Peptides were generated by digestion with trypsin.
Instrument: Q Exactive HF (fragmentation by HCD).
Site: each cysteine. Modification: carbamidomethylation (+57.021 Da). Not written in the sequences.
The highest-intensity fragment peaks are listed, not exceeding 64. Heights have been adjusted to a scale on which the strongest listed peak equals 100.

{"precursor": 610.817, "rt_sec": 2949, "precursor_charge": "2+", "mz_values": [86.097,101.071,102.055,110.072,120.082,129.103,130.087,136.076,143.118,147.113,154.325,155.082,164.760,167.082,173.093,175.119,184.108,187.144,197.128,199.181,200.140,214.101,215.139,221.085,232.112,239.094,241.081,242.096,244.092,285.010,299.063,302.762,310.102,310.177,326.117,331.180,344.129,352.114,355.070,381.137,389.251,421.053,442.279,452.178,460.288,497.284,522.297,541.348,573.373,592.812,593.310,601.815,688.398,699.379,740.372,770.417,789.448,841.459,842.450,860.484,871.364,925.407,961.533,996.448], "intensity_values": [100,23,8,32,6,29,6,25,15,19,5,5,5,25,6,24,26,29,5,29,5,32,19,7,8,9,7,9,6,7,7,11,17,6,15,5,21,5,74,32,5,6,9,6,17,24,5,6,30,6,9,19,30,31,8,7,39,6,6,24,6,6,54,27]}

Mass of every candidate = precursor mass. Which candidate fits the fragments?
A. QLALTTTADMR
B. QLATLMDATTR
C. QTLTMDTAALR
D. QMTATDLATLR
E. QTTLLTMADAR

D fits best. Per candidate, the matched b and y ions number 1 for A, 1 for B, 1 for C, 8 for D and 1 for E.

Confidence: 99%
Fragment matches:
86.097 → imm(L/I)
961.533 → y9
789.448 → y7
688.398 → y6
573.373 → y5
860.484 → y8
175.119 → y1
101.071 → a1
344.129 → b3-NH3
601.815 → p-H2O^2+
460.288 → y4
242.096 → b2-H2O
442.279 → y4-H2O
232.112 → a2
389.251 → y3